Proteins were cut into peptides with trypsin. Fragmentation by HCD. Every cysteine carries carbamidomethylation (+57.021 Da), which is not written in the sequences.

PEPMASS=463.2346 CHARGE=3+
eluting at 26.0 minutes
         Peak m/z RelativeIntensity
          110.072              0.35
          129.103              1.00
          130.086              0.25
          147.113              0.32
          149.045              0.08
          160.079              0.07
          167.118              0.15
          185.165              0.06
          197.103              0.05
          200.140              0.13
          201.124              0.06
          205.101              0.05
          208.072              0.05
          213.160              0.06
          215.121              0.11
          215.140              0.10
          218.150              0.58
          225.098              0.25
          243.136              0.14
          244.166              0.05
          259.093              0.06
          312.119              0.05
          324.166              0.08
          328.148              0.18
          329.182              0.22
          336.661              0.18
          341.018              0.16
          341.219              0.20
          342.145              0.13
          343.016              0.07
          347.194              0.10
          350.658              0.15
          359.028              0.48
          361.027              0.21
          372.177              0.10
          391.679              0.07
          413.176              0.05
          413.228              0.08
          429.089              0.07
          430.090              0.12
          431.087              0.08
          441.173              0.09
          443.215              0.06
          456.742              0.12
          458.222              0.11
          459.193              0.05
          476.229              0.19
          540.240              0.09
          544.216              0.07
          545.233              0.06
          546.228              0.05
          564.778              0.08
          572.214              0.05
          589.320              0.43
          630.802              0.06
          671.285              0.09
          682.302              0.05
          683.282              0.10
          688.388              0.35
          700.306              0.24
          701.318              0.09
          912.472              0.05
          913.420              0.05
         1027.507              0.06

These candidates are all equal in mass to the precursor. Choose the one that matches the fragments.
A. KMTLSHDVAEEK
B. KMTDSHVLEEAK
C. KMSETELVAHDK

B; KMTDSHVLEEAK.

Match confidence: near certain
Peak assignments:
Imm-H: 110.072
y1-H2O: 129.103
y1-NH3: 130.086
y1: 147.113
internal VL-CO: 185.165
internal SH-CO: 197.103
y2-H2O: 200.140
y2-NH3: 201.124
internal VL: 213.160
internal LE-CO: 215.140
y2: 218.150
internal SH: 225.098
internal LE: 243.136
internal EE: 259.093
internal SHV: 324.166
y3-H2O: 329.182
b6-NH3++: 342.145
y3: 347.194
b6++: 350.658
internal LEE: 372.177
b7-NH3++: 391.679
y7++: 413.228
internal TDSH: 441.173
internal LEEA: 443.215
y4-H2O: 458.222
b4-NH3: 459.193
b5-NH3: 546.228
y10++: 564.778
y5: 589.320
b6-H2O: 682.302
b6-NH3: 683.282
y6: 688.388
b6: 700.306
y9: 1027.507